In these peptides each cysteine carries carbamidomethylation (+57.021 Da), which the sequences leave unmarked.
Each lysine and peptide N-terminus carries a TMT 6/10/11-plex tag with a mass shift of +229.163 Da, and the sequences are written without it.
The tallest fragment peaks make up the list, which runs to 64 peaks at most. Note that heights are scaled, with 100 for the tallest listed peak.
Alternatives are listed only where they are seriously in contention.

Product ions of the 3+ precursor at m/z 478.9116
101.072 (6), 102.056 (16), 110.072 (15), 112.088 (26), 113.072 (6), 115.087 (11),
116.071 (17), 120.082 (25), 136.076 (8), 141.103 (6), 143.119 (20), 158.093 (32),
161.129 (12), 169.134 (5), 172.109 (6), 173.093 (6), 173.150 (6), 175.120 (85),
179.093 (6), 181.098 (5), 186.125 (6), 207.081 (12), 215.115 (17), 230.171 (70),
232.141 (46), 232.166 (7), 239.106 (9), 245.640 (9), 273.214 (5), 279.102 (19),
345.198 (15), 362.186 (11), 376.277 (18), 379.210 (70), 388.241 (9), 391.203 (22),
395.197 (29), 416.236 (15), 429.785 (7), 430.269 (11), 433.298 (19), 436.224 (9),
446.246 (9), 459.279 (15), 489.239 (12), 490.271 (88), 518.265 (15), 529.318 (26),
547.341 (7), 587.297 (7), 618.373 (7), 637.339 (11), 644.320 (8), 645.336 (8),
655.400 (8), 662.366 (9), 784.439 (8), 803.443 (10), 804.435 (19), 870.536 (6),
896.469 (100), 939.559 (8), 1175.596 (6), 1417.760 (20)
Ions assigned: y1 = 376.277, y2 = 433.298, y3 = 547.341, y4 = 662.366, b1 = 345.198, b2 = 416.236, b4 = 587.297, b5 = 644.320, y4-NH3 = 645.336, a2 = 388.241, immonium E = 102.056, intact tag = 230.171
Top hit: DAGNGEDNGK
Reliability: fairly high
Modified residues: only the fixed ones; Elemental formula: C52[13C]8H97N15[15N]2O23; Theoretical neutral mass: 1433.7152 Da; Precursor error: -1.6 ppm; Cleavages seen: 8 of 9; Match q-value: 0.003; Species: Cupriavidus necator; Precursor neutral mass: 1433.713 Da

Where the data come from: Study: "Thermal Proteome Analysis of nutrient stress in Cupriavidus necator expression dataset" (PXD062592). The material is from Cupriavidus necator H16. The digest was prepared with trypsin. Measurements were performed with Q Exactive as the instrument. Fragment peaks have been charge-reduced to 1+ wherever their charge could be determined.